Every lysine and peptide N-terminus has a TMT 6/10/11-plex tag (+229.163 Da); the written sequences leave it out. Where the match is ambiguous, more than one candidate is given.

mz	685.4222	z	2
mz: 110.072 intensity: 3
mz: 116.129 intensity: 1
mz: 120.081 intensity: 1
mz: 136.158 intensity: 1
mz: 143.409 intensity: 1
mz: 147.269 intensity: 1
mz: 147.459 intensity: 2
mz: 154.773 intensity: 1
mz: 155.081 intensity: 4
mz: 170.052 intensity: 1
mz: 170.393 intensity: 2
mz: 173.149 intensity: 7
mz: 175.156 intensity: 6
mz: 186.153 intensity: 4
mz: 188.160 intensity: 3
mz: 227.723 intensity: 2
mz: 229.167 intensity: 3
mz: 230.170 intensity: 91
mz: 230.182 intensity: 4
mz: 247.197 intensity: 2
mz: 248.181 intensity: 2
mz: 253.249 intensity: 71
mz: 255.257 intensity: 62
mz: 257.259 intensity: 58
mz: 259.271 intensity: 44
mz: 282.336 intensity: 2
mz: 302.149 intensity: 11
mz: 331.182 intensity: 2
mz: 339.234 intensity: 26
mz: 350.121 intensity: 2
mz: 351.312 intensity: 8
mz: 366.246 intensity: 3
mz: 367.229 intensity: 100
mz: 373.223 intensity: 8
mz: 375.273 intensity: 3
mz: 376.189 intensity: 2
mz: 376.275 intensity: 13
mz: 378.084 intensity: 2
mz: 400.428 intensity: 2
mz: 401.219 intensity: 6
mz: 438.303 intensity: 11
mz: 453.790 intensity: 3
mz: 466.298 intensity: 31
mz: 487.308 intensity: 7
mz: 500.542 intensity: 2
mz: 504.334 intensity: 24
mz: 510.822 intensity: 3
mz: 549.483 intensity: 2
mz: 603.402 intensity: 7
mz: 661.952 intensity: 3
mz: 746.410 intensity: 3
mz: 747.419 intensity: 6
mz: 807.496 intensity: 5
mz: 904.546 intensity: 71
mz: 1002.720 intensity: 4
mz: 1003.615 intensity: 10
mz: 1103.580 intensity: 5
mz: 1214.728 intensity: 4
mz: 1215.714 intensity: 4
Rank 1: HVPGFVQK (near certain)
Molecular formula: C59[13C]8H106N14[15N]2O14
Intensity explained: 55%
Protein match: Glutaredoxin-dependent peroxiredoxin (KIW84_031438, A0A9D5AXF8)
Precursor neutral mass: 1368.830 Da
Ions assigned:
y1: 376.28
y2: 504.33
y3: 603.40
y5: 807.50
y6: 904.55
y7: 1003.62
b1: 367.23
b2: 466.30
y2-NH3: 487.31
a1: 339.23
a2: 438.30
int(PG): 155.08
int(PGF): 302.15
int(VPGF): 401.22
imm(H): 110.07
imm(F): 120.08
tag ion: 230.17

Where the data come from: The sample analysed here came from Lathyrus oleraceus subsp. oleraceus. Sample details: material: seed protein isolate. The protein sample was treated with trypsin for digestion. Run on Q Exactive.